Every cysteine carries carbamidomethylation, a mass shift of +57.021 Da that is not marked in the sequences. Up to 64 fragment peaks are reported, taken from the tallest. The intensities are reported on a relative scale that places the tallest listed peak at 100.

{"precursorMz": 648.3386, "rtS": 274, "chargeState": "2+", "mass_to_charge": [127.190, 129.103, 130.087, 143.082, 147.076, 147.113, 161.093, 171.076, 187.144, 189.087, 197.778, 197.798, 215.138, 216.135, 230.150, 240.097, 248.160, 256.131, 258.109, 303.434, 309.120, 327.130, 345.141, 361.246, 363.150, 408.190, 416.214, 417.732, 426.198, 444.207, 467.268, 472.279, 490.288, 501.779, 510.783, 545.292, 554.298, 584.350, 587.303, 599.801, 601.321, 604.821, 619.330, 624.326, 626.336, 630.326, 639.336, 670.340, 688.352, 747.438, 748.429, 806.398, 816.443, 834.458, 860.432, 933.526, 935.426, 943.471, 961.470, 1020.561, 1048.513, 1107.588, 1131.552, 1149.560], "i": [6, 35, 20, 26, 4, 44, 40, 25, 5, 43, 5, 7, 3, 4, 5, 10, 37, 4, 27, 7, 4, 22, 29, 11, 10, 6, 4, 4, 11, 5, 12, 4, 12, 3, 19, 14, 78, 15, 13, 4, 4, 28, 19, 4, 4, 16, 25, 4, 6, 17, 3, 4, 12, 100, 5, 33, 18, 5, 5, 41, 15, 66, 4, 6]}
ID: STSSVSKEELTK 99%
Chemical formula: C53H94N14O23
Calculated monoisotopic mass: 1294.6616 Da
Precursor mass error: +0.8 ppm
Share of listed intensity explained: 80%
Identified fragments: 129.103 y(1)-H2O | 130.087 y(1)-NH3 | 147.113 y(1) | 161.093 a(2) | 171.076 b(2)-H2O | 187.144 internal LT-CO | 189.087 b(2) | 215.138 internal LT | 216.135 internal SK | 230.150 y(2)-H2O | 248.160 y(2) | 258.109 b(3)-H2O | 345.141 b(4)-H2O | 361.246 y(3) | 363.150 b(4) | 417.732 y(7)^2+ | 444.207 b(5)-H2O | 467.268 y(8)^2+ | 472.279 y(4)-H2O | 490.288 y(4) | 501.779 y(9)-H2O^2+ | 510.783 y(9)^2+ | 545.292 y(10)-H2O^2+ | 554.298 y(10)^2+ | 601.321 y(5)-H2O | 604.821 y(11)^2+ | 619.330 y(5) | 639.336 precursor-H2O^2+ | 806.398 b(8) | 816.443 y(7)-H2O | 834.458 y(7) | 933.526 y(8) | 935.426 b(9) | 1020.561 y(9) | 1048.513 b(10) | 1107.588 y(10) | 1131.552 b(11)-H2O | 1149.560 b(11)

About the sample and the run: Enzyme used for proteolysis: trypsin. Fragmentation mode: HCD.